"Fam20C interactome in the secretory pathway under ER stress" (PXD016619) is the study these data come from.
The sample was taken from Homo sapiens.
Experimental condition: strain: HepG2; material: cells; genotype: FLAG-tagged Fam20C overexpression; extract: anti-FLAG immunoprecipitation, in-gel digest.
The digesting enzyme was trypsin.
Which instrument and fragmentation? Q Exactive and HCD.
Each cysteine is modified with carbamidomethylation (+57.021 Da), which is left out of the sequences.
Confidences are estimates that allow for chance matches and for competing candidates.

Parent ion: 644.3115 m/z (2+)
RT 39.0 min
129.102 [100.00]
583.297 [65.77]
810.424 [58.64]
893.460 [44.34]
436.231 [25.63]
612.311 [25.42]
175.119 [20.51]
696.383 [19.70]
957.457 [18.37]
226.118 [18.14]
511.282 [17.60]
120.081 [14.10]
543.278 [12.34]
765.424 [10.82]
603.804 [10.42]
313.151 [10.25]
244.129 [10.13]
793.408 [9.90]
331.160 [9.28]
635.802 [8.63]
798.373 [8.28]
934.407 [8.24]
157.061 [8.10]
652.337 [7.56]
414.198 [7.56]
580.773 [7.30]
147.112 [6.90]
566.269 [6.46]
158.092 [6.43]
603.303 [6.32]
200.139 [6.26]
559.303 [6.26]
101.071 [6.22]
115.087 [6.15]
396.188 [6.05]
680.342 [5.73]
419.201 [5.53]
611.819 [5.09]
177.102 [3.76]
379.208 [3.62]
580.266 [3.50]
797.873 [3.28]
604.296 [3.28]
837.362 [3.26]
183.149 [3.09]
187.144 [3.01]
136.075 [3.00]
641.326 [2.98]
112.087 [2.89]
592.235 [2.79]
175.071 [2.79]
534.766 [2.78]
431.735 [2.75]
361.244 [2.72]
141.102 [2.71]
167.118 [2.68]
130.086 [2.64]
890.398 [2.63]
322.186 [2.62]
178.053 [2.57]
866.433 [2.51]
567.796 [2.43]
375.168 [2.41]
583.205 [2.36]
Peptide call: SDKM[Oxidation]NIFGGFR
Confidence: near certain, 99%
Mods: oxidation on M4 | Chemical formula: C56H86N16O17S | Theoretical neutral mass: 1286.6078 Da | Protein match: Mitochondrial adenyl nucleotide antiporter SLC25A24 (SLC25A24, Q6NUK1) | Taxon: Homo sapiens | Precursor neutral mass: 1286.608 Da | Stretches of unproven order: S1-D2
Labelled peaks:
112.09  immonium R-NH3
120.08  immonium F
158.09  y_1-NH3+
175.07  a_2+
175.12  y_1+
244.13  internal DK
313.15  b_3-H2O+
322.19  y_2+
331.16  b_3+
375.17  internal M[Oxidation]NI
379.21  y_3+
414.20  b_4-CH4SO+
419.20  y_4-NH3+
436.23  y_4+
511.28  y_9-CH4SO++
534.77  y_9-NH3++
543.28  y_9++
566.27  y_5-NH3+
583.30  y_5+
592.24  b_5+
612.31  precursor-CH4SO++
635.80  precursor-NH3++
641.33  b_6-CH4SO+
696.38  y_6+
810.42  y_7+
893.46  y_8-CH4SO+
957.46  y_8+